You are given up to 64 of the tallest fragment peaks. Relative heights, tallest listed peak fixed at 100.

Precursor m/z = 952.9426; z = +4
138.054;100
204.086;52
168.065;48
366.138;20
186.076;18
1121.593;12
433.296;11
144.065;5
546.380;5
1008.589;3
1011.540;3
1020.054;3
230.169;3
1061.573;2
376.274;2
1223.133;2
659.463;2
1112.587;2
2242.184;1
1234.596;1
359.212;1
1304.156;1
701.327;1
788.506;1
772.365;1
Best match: [TMT6plex]-EAGNITTDGYEILGK[TMT6plex] with an N-glycan of about 1769 Da, composition not settled, taking the precursor as the M+1 isotope peak (prob. 90%)
Labelled peaks: 138.054 is ox HexNAc fragment; 144.065 is ox HexNAc fragment; 168.065 is ox HexNAc-2H2O; 186.076 is ox HexNAc-H2O; 204.086 is ox HexNAc; 230.169 is intact tag; 359.212 is b1; 366.138 is ox HexHexNAc; 376.274 is y1; 433.296 is y2; 546.380 is y3; 659.463 is y4; 788.506 is y5; 1008.589 is y7; 1020.054 is Y0^2; 1121.593 is Y1^2; 1223.133 is Y2^2; 1304.156 is Y3^2; 2242.184 is Y1

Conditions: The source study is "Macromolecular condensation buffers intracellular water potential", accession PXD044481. Sample: Mus musculus. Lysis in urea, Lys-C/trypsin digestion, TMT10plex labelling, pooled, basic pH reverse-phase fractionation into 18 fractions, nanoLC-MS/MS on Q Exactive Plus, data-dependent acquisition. Sample details: material: primary lung fibroblasts; tmt channels: control, hypoosmotic, hyperosmotic, low temperature, high temperature (duplicates) mixed in one run. Cleavage enzyme: trypsin. Peptides were fragmented with HCD.